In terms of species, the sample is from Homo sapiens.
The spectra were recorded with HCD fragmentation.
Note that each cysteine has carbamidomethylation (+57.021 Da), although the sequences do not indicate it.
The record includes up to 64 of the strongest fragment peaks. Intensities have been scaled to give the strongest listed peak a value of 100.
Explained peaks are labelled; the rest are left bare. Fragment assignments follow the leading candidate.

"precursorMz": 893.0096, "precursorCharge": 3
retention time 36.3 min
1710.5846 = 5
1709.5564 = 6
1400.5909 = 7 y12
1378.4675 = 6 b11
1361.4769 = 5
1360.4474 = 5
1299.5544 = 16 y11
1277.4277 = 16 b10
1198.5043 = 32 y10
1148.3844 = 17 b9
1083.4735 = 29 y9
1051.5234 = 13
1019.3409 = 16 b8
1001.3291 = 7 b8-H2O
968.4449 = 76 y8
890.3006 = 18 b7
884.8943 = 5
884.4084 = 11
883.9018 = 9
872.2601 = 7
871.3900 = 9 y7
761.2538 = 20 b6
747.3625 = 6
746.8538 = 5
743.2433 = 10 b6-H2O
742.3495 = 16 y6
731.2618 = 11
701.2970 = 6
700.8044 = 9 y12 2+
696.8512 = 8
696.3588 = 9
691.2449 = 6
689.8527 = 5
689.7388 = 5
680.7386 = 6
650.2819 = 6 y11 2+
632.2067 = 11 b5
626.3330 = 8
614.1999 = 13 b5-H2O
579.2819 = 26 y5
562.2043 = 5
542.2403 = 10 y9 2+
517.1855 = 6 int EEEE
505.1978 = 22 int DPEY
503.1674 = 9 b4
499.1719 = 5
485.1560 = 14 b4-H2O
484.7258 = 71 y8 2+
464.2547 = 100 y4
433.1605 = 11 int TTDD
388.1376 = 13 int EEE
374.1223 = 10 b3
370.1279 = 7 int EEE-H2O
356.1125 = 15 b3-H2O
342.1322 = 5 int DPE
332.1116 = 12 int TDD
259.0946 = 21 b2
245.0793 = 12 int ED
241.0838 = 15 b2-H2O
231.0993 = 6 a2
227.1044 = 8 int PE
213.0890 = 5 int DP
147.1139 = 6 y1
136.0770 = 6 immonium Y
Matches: {"EEDEEEEEEETTDDPEYDPGYK": "firm"}
Mods: none
Elemental formula: C110H153N23O55
Theoretical neutral mass: 2675.9882 Da
Mass error: +7.0 ppm
Share of listed intensity explained: 83%
Cleavages seen: 18 of 21
Source protein: Zinc finger protein 428 (ZNF428, Q96B54)
Protein positions: 45-66
Protein's organism: Homo sapiens
Measured neutral mass: 2676.007 Da
Residues whose order the peaks leave open: P19-Y21